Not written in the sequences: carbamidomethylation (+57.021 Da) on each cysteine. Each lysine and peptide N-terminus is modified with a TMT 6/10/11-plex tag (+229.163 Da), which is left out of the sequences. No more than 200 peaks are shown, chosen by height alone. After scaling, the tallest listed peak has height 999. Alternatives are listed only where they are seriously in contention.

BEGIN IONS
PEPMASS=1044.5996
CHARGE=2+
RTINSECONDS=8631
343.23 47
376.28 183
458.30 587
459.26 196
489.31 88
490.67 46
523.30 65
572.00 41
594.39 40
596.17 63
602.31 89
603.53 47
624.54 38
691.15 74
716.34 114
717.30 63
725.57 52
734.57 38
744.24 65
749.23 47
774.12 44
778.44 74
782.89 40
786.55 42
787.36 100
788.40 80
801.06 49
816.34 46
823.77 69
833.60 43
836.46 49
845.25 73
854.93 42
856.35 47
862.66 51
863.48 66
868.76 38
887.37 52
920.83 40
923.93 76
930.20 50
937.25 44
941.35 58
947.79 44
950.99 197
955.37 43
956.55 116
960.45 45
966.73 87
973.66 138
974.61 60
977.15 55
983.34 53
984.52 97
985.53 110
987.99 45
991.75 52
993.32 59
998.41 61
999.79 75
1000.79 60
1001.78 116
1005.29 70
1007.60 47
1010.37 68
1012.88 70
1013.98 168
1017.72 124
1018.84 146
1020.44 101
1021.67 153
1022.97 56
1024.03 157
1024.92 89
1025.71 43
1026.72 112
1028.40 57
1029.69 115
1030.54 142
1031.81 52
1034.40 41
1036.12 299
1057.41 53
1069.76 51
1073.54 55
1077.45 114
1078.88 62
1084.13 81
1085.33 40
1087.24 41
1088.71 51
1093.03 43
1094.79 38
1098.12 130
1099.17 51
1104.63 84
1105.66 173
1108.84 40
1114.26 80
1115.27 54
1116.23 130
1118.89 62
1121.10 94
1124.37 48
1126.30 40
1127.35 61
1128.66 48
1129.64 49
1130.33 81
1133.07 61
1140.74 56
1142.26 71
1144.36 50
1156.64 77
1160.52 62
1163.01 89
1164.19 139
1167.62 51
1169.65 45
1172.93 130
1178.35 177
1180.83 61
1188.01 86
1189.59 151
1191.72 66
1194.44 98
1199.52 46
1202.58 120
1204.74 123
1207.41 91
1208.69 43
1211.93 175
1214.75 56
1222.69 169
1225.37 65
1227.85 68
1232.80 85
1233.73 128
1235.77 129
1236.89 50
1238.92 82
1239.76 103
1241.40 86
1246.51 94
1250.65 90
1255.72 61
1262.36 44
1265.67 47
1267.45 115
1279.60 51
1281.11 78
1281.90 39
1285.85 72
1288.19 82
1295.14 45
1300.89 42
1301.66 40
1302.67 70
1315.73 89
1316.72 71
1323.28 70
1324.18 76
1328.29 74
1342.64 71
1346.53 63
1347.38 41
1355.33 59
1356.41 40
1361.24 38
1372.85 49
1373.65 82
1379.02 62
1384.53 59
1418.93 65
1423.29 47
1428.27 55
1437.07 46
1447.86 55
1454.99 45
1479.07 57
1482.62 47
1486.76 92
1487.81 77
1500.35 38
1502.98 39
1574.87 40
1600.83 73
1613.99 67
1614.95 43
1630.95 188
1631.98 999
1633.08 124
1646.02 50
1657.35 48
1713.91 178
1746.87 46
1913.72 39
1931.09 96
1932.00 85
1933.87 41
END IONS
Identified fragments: 376.28 y1, 489.31 y2, 602.31 y3, 716.34 y4, 787.36 y5, 973.66 y6, 1104.63 y7, 1232.80 y8, 1630.95 y12, 343.23 b1, 458.30 b2, 984.52 b7, 1372.85 b10, 1486.76 b11, 725.57 b5-H2O, 956.55 y6-NH3 or a7, 459.26 b2 isotope, 717.30 y4 isotope, 974.61 y6 isotope, 1487.81 b11 isotope
Possible peptides: {"IDPSTLQMWANILK": "firm"}
Molecular formula: C90[13C]8H160N20[15N]2O25S
Theoretical neutral mass: 2087.1855 Da
Error: -0.4 ppm
Matched intensity: 15%
Bonds covered: 10 of 13
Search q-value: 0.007
From protein: UDP-N-acetylglucosamine--peptide N-acetylglucosaminyltransferase 110 kDa subunit (Ogt, Q8CGY8)
Position in protein: 853-866
Residues whose order the peaks leave open: P3-L6

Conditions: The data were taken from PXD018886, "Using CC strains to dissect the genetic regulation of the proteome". Derived from Mus musculus. Recorded for this sample: material: liver; strain: Collaborative Cross inbred strains (mixed); mixed: 10 Collaborative Cross mice of both sexes plus pooled reference channel. The peptides result from digestion with trypsin. Instrument and fragmentation method: Orbitrap Fusion Lumos, CID. MS2 resolution: low (0.5 m/z tolerance).